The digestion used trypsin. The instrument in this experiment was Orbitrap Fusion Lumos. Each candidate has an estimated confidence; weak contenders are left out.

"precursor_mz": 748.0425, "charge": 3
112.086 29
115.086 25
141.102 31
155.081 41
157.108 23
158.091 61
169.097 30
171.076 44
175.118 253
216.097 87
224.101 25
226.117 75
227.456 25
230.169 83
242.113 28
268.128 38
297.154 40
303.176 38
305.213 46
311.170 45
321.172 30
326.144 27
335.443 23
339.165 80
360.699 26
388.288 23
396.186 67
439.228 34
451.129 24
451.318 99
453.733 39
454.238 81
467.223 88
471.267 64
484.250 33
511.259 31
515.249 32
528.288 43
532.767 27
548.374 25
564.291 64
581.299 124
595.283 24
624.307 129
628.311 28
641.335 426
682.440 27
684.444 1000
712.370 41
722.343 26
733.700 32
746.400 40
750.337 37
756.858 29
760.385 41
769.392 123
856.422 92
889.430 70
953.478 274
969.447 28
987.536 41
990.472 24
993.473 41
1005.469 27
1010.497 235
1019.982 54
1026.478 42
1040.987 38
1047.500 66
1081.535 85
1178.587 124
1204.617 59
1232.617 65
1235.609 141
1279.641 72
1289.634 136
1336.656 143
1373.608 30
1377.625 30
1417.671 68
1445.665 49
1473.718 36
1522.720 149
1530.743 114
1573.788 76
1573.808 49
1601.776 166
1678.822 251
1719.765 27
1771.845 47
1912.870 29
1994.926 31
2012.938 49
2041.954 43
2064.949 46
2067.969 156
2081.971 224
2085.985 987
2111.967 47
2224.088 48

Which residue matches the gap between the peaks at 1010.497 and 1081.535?
Measured gap 71.038 versus residue mass 71.037: a match to alanine (A).

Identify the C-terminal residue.
It is arginine (R).

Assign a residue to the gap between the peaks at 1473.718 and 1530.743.
The peaks are 57.025 apart, matching glycine (G) with residue mass 57.021.

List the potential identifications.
{"[TMTpro]-SGDRGETGPAGPSGAP[Oxidation]GPAGAR": "90%"}

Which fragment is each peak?
112.09 (Imm-R-NH3) | 141.10 (int(PA-CO)) | 155.08 (int(GP)) | 157.11 (y1-H2O) | 158.09 (y1-NH3) | 169.10 (int(PA)) | 171.08 (int(P[Oxidation]G)) | 175.12 (y1) | 216.10 (int(SGA)) | 224.10 (int(GPS-H2O)) | 226.12 (int(GPA)) | 242.11 (int(GPS)) | 268.13 (int(P[Oxidation]GP)) | 297.15 (int(PAGA)) | 303.18 (y3) | 305.21 (whole tag) | 321.17 (y7(2+)) | 339.17 (int(AP[Oxidation]GP)) | 360.70 (b4(2+)) | 396.19 (int(P[Oxidation]GPAG)) | 453.73 (b6(2+)) | 454.24 (y5-NH3) | 467.22 (int(PAGPSG)) | 471.27 (y5) | 511.26 (y6-NH3) | 528.29 (y6) | 532.77 (b8(2+)) | 564.29 (b3) | 624.31 (y7-NH3) | 641.34 (y7) | 712.37 (y8) | 760.39 (b5-NH3) | 769.39 (y9) | 856.42 (y10) | 889.43 (b6-NH3) | 953.48 (y11) | 990.47 (b7-NH3) | 993.47 (y12-NH3) | 1010.50 (y12) | 1047.50 (b8-NH3) | 1081.54 (y13) | 1178.59 (y14) | 1204.62 (a10) | 1232.62 (b10) | 1235.61 (y15) | 1289.63 (b11) | 1336.66 (y16) | 1473.72 (b13) | 1522.72 (y18) | 1530.74 (b14) | 1573.79 (a15) | 1601.78 (b15) | 1678.82 (y19) | 1771.85 (b17)

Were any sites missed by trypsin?
The missed-cleavage count is 1, with no cut after R4.

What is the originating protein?
Collagen alpha-1(III) chain (Col3a1, P08121), residues 1060 to 1081.

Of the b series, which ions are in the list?
b3, b4, b6, b8, b10, b11, b13, b14, b15 and b17.

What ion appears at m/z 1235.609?
The ion observed at m/z 1235.609 is y15. It represents the last 15 residues (GPAGPSGAPGPAGAR), charge 1+.